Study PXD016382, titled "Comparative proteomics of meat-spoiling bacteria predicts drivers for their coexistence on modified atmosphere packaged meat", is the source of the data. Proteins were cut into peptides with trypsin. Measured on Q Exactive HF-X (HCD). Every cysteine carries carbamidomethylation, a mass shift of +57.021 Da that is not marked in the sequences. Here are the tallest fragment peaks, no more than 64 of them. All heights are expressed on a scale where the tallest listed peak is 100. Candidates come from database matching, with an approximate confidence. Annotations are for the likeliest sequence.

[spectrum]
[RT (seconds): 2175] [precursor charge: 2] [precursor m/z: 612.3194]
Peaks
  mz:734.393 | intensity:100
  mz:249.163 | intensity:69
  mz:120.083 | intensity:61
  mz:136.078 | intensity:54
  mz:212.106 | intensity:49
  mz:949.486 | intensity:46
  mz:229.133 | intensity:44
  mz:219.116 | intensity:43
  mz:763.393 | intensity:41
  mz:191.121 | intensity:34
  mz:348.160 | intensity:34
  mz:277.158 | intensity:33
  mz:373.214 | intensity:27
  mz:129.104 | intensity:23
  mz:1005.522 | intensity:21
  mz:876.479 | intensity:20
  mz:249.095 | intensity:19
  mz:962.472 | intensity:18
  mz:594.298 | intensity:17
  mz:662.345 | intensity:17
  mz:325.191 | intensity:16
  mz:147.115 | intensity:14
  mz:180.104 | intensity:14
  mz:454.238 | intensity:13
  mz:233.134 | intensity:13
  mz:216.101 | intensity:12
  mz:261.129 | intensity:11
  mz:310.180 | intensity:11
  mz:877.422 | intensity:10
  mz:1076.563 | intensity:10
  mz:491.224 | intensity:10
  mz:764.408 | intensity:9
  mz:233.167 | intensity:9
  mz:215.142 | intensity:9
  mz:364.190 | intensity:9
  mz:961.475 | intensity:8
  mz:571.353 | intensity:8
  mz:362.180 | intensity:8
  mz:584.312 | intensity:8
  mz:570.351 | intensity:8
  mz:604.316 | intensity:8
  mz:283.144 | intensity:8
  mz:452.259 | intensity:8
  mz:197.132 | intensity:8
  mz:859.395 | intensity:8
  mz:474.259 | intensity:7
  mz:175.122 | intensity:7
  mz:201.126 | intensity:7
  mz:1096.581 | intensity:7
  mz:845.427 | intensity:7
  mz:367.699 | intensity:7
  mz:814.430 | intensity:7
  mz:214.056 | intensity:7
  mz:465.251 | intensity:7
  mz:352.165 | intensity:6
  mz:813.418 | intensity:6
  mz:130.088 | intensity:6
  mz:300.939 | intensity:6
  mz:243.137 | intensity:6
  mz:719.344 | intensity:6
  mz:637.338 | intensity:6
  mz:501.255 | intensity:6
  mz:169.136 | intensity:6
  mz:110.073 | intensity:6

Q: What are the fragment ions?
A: 147.115 [y1 +K] | 373.214 [y3 +PE] | 474.259 [y4 +T] | 662.345 [y6 +ST] | 763.393 [y7 +T] | 876.479 [y8 +I] | 1005.522 [y9 +E] | 1076.563 [y10 +A] | 219.116 [b2 +FA] | 348.160 [b3 +E] | 129.104 [y1-18] | 130.088 [y1-17] | 191.121 [a2] | 120.083 [imm(F)]

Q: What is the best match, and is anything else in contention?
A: FAEITSTTPEK
Reliability: 99%

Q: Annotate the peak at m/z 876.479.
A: Ion: y8. m/z: 876.479. Corresponds to the last 8 residues (ITSTTPEK), charge 1+.

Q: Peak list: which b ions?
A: b2 and b3.

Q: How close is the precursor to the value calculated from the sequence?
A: A theoretical m/z of 612.3113 puts the error at +13.2 ppm.

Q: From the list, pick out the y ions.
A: y1, y3, y4, y6, y7, y8, y9 and y10.